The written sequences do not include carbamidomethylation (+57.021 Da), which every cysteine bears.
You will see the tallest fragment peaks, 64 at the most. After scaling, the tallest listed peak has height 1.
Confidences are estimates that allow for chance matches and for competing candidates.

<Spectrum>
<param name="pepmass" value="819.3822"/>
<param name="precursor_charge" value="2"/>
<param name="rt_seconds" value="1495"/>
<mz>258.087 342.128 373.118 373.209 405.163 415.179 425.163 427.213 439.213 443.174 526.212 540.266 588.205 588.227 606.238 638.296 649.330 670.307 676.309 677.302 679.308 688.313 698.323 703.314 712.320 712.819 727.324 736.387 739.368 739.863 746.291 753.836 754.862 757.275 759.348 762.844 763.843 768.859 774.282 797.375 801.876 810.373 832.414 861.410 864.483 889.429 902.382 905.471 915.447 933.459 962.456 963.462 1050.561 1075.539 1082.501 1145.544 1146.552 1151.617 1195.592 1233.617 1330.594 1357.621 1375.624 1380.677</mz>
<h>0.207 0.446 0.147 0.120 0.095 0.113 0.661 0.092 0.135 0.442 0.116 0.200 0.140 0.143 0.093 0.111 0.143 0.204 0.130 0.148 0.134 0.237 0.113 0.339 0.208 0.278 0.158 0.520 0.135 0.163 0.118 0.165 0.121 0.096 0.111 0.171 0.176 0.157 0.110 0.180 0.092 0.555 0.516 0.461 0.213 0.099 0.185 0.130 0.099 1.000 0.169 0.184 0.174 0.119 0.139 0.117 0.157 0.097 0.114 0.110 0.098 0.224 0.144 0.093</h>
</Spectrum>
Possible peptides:
1. CPDNTWKPVTEYK (0.99)
Modified residues: only the fixed ones | Formula: C73H108N18O23S | Calculated mass: 1636.7555 Da | Mass error: -3.5 ppm | Intensity explained: 24% | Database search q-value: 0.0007 | Source protein: Lactotransferrin (Ltf, P08071) | Neutral mass: 1636.750 Da | Termini: one end was not made by the enzyme | Residues whose order the peaks leave open: P8-V9, T10-K13
Identified fragments:
y4: 540.27
y6: 736.39
y7: 864.48
y8: 1050.56
y9: 1151.62
y11: 1380.68
y12++: 739.37
b2: 258.09
b3: 373.12
b5: 588.21
b6: 774.28
b7: 902.38
a6: 746.29
parent-H2O++: 810.37
y12++ isotope: 739.86

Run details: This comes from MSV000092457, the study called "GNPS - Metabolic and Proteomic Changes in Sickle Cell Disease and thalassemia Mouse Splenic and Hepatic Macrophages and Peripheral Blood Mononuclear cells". Organism of origin: Mus musculus. Experimental condition: material: spleen macrophages; health: beta-thalassemia; genotype: Hbbth3/+ (heterozygous beta1/beta2 globin deletion). Proteins were subjected to digestion with trypsin. Spectra from timsTOF Pro 2.